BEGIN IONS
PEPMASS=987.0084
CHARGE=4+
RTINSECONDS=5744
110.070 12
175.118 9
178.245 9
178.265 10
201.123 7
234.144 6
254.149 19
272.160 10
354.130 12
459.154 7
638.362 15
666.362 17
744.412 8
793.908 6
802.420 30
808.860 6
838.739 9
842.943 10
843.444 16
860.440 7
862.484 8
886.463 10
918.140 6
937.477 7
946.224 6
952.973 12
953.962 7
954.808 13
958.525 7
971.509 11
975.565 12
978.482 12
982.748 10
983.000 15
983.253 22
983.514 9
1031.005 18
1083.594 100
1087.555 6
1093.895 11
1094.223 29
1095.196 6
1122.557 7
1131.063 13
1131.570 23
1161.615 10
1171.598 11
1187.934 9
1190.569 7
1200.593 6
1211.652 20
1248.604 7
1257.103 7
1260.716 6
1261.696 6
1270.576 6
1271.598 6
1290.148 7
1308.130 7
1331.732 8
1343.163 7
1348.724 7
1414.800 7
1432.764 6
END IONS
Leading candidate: LSALSGHPVIWVATHDSIGVGEDGPTHQPIETLAHFR - 99%
Mods: none
Molecular formula: C177H270N50O53
Monoisotopic mass: 3943.9969 Da
Bond coverage: 19 of 36
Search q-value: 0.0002
Observed mass: 3944.004 Da
Order taken from the database: L1-S2, L4-H7, P8-V9, W11-V12, H15-D16, G21-D23, G24-T26, P29-E31, T32-F36
Interpreted peaks: 175.118 y1, 744.412 y6, 1083.594 y9, 1211.652 y10, 1348.724 y11, 802.420 y14²⁺, 952.973 y17²⁺, 1031.005 y19²⁺, 1087.555 y20²⁺, 1131.063 y21²⁺, 1257.103 y23²⁺, 1343.163 y25²⁺, 1093.895 y30³⁺, 201.123 b2, 272.160 b3, 666.362 b7, 862.484 b9, 975.565 b10, 1260.716 b12, 1331.732 b13, 842.943 b16²⁺, 886.463 b17²⁺, 971.509 b19²⁺, 1171.598 b23²⁺, 954.808 b28³⁺, 793.908 y14-NH3²⁺, 1122.557 y21-NH3²⁺, 1248.604 y23-NH3²⁺, 254.149 b3-H2O, 1414.800 b14-H2O, 1290.148 b26-H2O²⁺, 638.362 a7, 982.748 prec-NH3⁴⁺, 110.070 H immonium, 843.444 b16²⁺ isotope, 983.000 prec-NH3⁴⁺ isotope, 983.253 prec-NH3⁴⁺ 2nd isotope, 1094.223 y30³⁺ isotope, 1131.570 y21²⁺ isotope

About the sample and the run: The sample: organism: Saccharomyces cerevisiae. The proteins were cleaved with trypsin. Fragmentation mode: HCD.